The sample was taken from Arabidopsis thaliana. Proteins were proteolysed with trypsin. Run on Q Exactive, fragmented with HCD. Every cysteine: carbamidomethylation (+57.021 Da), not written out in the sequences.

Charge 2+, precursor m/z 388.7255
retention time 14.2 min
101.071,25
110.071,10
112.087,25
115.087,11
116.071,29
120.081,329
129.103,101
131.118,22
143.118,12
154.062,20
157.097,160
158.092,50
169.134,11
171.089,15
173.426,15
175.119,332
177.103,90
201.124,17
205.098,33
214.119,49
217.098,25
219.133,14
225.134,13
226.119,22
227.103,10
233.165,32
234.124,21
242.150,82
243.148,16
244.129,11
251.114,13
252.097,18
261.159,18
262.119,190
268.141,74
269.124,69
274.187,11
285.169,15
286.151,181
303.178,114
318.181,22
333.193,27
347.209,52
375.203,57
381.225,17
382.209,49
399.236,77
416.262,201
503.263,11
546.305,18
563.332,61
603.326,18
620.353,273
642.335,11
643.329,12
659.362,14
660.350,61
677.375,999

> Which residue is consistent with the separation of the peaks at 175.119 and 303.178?
Difference 128.059, in line with glutamine (Q) (residue mass 128.059).

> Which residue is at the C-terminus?
Arginine, R.

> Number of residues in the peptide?
The peptide has 7 residues.

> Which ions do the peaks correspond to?
y1 +R	175.12
y2 +Q	303.18
y3 +L	416.26
y4 +F	563.33
y5 +G	620.35
y6 +G	677.38
b2 +VG	157.10
b3 +G	214.12
y1-NH3	158.09
y2-H2O	285.17
y2-NH3	286.15
y3-NH3	399.24
y4-NH3	546.31
y5-NH3	603.33
y6-NH3	660.35
a2	129.10
int(GF-CO)	177.10
int(GF)	205.10
int(FL-CO)	233.17
int(LQ)	242.15
int(FL)	261.16
int(GGF)	262.12
int(GFL)	318.18
int(GGFL)	375.20
Q immonium	101.07
R-NH3 immonium	112.09
F immonium	120.08

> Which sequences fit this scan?
VGGFLQR 0.99

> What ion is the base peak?
m/z 677.375: y6, the last 6 residues (GGFLQR), charge 1+.

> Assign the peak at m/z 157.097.
m/z 157.097 is due to b2, that is, the first 2 residues (VG), charge 1+.